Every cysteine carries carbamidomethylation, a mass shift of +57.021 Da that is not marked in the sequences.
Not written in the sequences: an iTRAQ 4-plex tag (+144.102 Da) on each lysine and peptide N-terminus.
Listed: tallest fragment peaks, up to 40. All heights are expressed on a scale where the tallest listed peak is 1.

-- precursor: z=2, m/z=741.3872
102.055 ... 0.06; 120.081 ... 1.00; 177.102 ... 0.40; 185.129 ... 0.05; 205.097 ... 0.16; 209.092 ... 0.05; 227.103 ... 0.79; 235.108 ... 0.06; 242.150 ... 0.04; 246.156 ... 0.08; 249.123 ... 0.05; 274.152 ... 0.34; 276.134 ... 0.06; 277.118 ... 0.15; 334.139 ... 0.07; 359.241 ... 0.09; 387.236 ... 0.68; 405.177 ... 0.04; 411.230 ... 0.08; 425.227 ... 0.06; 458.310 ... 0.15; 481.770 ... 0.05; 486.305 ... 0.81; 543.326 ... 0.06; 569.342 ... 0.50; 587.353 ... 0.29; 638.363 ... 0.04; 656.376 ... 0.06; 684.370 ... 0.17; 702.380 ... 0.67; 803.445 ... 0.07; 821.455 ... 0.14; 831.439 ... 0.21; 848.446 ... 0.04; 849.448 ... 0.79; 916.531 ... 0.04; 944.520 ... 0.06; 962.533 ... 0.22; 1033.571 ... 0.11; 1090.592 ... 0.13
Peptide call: EIVTN(deam)FLAGFEP - firm
Modified residues: deamidation on N5
Elemental formula: C67[13C]3H104N13[15N]O21
Share of listed intensity explained: 93%
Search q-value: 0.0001
Protein: ATP synthase F(1) complex subunit alpha, mitochondrial (Atp5f1a, Q03265)
Residues: 542-553
Species: Mus musculus
Observed mass: 1480.760 Da
Residues whose order the peaks leave open: F10-P12
Assigned peaks:
102.055 ... 0.06 <imm. E>; 120.081 ... 1.00 <imm. F>; 177.102 ... 0.40 <internal-GF-28>; 185.129 ... 0.05 <internal-LA>; 205.097 ... 0.16 <internal-GF>; 209.092 ... 0.05 <?>; 227.103 ... 0.79 <y2-18>; 235.108 ... 0.06 <?>; 242.150 ... 0.04 <internal-LAG>; 246.156 ... 0.08 <a1>; 249.123 ... 0.05 <internal-FE-28>; 274.152 ... 0.34 <b1>; 276.134 ... 0.06 <internal-AGF>; 277.118 ... 0.15 <internal-FE>; 334.139 ... 0.07 <internal-GFE>; 359.241 ... 0.09 <a2>; 387.236 ... 0.68 <b2>; 405.177 ... 0.04 <internal-AGFE>; 411.230 ... 0.08 <?>; 425.227 ... 0.06 <?>; 458.310 ... 0.15 <a3>; 481.770 ... 0.05 <?>; 486.305 ... 0.81 <b3>; 543.326 ... 0.06 <?>; 569.342 ... 0.50 <b4-18>; 587.353 ... 0.29 <b4>; 638.363 ... 0.04 <?>; 656.376 ... 0.06 <?>; 684.370 ... 0.17 <b5-18>; 702.380 ... 0.67 <b5>; 803.445 ... 0.07 <?>; 821.455 ... 0.14 <a6>; 831.439 ... 0.21 <b6-18>; 848.446 ... 0.04 <?>; 849.448 ... 0.79 <b6>; 916.531 ... 0.04 <?>; 944.520 ... 0.06 <b7-18>; 962.533 ... 0.22 <b7>; 1033.571 ... 0.11 <b8>; 1090.592 ... 0.13 <b9>

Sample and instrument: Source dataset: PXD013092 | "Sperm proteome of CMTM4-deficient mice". The origin of the sample is Mus musculus. Sample details: material: sperm; itraq mix: Cmtm4 knockout and wild type. Digestion of the proteins employed trypsin. The experiment used Q Exactive as its mass spectrometer.